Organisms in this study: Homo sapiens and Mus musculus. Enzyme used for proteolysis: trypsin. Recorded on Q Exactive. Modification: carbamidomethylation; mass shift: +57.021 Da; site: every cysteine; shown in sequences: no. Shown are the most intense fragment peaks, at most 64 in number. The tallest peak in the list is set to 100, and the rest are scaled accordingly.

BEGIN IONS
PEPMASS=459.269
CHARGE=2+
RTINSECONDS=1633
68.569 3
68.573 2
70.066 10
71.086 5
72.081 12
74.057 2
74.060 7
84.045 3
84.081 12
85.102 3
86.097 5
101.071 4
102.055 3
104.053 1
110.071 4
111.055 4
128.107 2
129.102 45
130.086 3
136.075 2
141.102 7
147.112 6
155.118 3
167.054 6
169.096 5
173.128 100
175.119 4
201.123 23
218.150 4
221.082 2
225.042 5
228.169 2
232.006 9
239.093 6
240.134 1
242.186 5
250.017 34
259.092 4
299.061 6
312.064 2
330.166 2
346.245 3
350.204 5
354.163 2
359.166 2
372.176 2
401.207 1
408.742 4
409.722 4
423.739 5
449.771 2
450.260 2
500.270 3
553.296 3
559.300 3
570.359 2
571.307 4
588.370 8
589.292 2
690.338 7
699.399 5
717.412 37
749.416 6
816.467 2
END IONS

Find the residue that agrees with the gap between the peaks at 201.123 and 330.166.
Taking the difference yields 129.043, in agreement with glutamate (E), residue mass 129.043.

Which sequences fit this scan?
{"TVEELKAK": "secure"}

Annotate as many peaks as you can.
immonium V: 72.081
a1: 74.060
immonium E-H2O: 84.045
immonium K-NH3: 84.081
immonium L/I: 86.097
immonium E: 102.055
y1-H2O: 129.102
y1-NH3: 130.086
y1: 147.112
a2: 173.128
b2: 201.123
y2: 218.150
internal LK: 242.186
internal EE: 259.092
b3: 330.166
y3: 346.245
y6-H2O++: 350.204
internal EEL-H2O: 354.163
internal EEL: 372.176
y7++: 408.742
precursor-H2O++: 450.260
internal EELK: 500.270
y5-H2O: 570.359
y5: 588.370
y6-H2O: 699.399
y6: 717.412
y7: 816.467

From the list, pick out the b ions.
b2 and b3.

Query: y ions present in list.
y1, y2, y3, y5, y6 and y7.

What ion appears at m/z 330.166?
m/z 330.166 corresponds to b3, i.e. the first 3 residues (TVE), charge 1+.